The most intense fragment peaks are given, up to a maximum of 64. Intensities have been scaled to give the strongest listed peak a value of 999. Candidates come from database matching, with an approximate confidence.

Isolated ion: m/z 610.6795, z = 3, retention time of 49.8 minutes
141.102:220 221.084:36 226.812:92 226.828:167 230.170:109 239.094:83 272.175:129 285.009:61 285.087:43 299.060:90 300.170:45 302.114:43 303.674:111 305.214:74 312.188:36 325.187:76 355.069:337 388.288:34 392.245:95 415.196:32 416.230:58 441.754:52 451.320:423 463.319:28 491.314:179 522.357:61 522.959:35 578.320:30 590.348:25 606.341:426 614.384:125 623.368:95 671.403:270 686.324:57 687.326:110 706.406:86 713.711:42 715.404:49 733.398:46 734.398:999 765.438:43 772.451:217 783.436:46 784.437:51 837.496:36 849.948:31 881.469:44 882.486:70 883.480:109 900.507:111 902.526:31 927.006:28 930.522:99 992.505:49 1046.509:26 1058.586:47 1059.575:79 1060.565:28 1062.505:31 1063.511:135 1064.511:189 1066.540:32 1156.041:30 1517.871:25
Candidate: [TMTpro]-SVDQPVQTGYK[TMTpro]
Assignment confidence: 0.99
Could also be: none
Formula: C69[13C]14H134N16[15N]4O25
Calculated mass: 1829.0180 Da
Mass error: -0.7 ppm
Bond coverage: 9 of 10
Order not fixed by the main ion series: P5-V6
Peak identities:
ion	m/z
intact tag	305.214
int(QPV)	325.187
b(1)	392.245
y(5)-H2O^2	441.754
y(1)	451.320
a(2)	463.319
b(2)	491.314
b(3)	606.341
y(2)	614.384
y(3)	671.403
a(4)	706.406
b(4)	734.398
y(4)	772.451
y(5)-NH3	883.480
y(5)	900.507
a(6)	902.526
b(6)	930.522
b(7)	1058.586

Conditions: Protein cleavage by trypsin. These spectra were measured on Orbitrap Fusion Lumos.